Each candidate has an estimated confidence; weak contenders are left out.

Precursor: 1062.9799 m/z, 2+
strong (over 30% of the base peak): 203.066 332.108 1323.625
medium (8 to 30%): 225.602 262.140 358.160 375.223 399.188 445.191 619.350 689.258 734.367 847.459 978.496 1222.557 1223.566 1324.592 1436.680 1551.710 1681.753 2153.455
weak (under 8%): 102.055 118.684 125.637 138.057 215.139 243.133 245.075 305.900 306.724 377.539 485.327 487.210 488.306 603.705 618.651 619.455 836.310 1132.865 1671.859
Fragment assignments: 262.140: y2 +DK, 375.223: y3 +I, 488.306: y4 +L, 619.350: y5 +M, 734.367: y6 +D, 847.459: y7 +L, 978.496: y8 +M, 1222.557: y10 +DE, 1323.625: y11 +T, 1436.680: y12 +I, 1551.710: y13 +D, 203.066: b2 +SD, 332.108: b3 +E, 445.191: b4 +I, 689.258: b6 +ED, 215.139: internal IT, 243.133: internal EI, 245.075: internal DE, 358.160: internal DEI, 102.055: imm(E), 1223.566: y10 13C
Possible identities:
- SDEIEDITDEMLDMLIDK (0.99)
PTMs: none
Share of listed intensity explained: 71%
Cleavages seen: 14 of 17
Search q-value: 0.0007
Protein match: Thioredoxin domain-containing protein (ANN_17017, A0ABQ8SRR0)
Position in protein: 234-251
Taxon: Periplaneta americana
Observed mass: 2123.945 Da
Order not shown by the fragments: S1-D2, D9-E10, D17-K18

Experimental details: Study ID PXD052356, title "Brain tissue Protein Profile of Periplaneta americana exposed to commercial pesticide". The sample comes from Periplaneta americana. Digestion enzyme: trypsin. Recorded with HCD fragmentation (instrument: Q Exactive).